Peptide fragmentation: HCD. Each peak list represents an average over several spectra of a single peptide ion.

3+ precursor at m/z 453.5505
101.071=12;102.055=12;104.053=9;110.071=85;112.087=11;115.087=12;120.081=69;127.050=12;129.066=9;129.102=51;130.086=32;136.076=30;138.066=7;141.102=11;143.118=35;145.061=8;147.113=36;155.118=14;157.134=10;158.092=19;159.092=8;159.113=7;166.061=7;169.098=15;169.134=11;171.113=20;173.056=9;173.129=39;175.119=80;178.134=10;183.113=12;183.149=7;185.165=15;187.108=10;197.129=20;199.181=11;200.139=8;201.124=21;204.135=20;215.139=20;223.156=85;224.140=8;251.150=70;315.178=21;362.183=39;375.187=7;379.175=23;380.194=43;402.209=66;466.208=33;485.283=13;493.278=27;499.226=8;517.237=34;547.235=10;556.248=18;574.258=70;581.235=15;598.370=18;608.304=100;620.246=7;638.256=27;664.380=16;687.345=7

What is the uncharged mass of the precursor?
The neutral mass is 1357.630 Da, from (m/z − 1.00728) × 3.

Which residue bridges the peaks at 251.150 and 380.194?
The two peaks differ by 129.044; this matches glutamate (E), residue mass 129.043.

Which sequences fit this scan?
HIEIDLGDSGM[Oxidation]R
Estimated confidence: secure, 99%
Could also be: none close

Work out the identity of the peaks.
608.304 b5
110.071 imm H
223.156 a2
175.119 y1
251.150 b2
574.258 y6-CH4SO
402.209 y4-CH4SO
380.194 b3
362.183 b3-H2O
143.118 int LG-CO
517.237 y5-CH4SO
466.208 y4
638.256 y6
493.278 b4
379.175 y3
315.178 y3-CH4SO
171.113 int LG
158.092 y1-NH3
581.235 y5
102.055 imm E
127.050 int SG-H2O
112.087 imm R-NH3
173.056 int GD
104.053 imm M
145.061 int SG
620.246 y6-H2O
687.345 y7-CH4SO

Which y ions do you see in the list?
y1, y3, y4, y5 and y6.

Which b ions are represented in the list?
b2, b3, b4 and b5.

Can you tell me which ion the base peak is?
The signal at m/z 608.304 is annotated b5: the first 5 residues (HIEID), charge 1+.

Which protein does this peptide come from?
Sulfite reductase [NADPH] flavoprotein alpha-component (cysJ, P38038), residues 258 to 269.